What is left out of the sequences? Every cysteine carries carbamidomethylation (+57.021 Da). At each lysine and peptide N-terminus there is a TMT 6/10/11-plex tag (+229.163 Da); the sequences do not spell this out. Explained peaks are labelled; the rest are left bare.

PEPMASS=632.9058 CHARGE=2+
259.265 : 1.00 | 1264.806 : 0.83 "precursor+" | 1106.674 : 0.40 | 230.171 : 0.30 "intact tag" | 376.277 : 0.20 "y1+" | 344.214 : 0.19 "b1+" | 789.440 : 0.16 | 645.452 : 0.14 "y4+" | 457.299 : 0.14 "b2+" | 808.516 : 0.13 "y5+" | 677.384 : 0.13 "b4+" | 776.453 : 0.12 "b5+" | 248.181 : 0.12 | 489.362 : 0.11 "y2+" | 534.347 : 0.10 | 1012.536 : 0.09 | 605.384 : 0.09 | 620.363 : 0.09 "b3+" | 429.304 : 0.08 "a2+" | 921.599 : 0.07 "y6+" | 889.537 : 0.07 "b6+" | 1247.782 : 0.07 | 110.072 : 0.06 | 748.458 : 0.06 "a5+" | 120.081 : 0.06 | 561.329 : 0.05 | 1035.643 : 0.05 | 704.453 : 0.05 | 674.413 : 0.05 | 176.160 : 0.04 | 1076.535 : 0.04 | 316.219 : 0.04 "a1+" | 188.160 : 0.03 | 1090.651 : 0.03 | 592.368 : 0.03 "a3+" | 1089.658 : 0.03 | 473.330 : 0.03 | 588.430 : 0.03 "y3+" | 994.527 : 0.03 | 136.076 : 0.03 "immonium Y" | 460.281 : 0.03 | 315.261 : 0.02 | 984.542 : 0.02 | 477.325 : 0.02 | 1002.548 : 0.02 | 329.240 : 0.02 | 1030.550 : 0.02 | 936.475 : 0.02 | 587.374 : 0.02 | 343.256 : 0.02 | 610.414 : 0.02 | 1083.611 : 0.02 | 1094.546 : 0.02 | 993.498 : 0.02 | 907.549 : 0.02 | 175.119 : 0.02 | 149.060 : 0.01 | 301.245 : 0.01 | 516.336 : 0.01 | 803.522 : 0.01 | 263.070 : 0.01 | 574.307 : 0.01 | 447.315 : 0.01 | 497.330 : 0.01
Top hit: NLYGVLK [80%]; or NIYGVIK [15%]
Neutral mass: 1263.797 Da
Probably mixed in: VMTLDM(ox)GTVVAGTK, 3+, precursor 633.02. Ions: b2+ = 460.281; y2+ = 477.325; y3+ = 534.347; b3+ = 561.329; y4+ = 605.384; b4+ = 674.413; y5+ = 704.453; b5+ = 789.440; y6+ = 803.522; b6+ = 936.475; b7+ = 993.498; b8+ = 1094.546

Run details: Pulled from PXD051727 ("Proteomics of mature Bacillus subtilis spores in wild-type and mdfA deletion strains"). Sample origin: Bacillus subtilis PY79. Sample conditions: strain: PY79; material: mature spores; extract: high pH reversed-phase peptide fraction; fraction: 6. The peptides come from proteins digested with trypsin. Measured on Orbitrap Fusion.